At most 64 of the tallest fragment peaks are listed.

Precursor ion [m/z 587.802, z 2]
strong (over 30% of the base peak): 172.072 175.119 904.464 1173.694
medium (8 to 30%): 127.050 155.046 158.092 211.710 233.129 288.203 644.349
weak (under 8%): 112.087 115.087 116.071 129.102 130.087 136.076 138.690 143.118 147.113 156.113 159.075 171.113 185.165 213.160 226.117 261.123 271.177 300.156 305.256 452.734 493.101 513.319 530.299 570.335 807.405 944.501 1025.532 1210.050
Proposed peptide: GNVPYNNAAVR
Assignment confidence: near certain
Monoisotopic mass: 1173.5891 Da | Intensity explained: 48% | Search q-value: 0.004 | Organism: Cupriavidus necator | Residues whose order the peaks leave open: G1-N2, N7-V10
Assignments:
* 112.09 = Imm-R-NH3
* 136.08 = Imm-Y
* 143.12 = AV-CO internal
* 155.05 = b2-NH3
* 158.09 = y1-NH3
* 171.11 = AV internal
* 172.07 = b2
* 175.12 = y1
* 233.13 = PY-CO internal
* 261.12 = PY internal
* 452.73 = y8++
* 530.30 = y5
* 644.35 = y6
* 807.41 = y7
* 904.46 = y8

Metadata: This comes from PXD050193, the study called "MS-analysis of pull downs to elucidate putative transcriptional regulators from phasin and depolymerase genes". Biological source: Cupriavidus necator H16. Conditions of this sample: strain: Re2058/pCB113 (derived from H16); material: promoter pull-down eluate from crude protein extract; medium: mineral salts medium with canola oil and urea; treatment: promoter DNA pull-down. The peptides result from digestion with trypsin. Spectra were acquired on Q Exactive HF. Where isotope peaks gave a fragment's charge, it was converted to its singly charged m/z.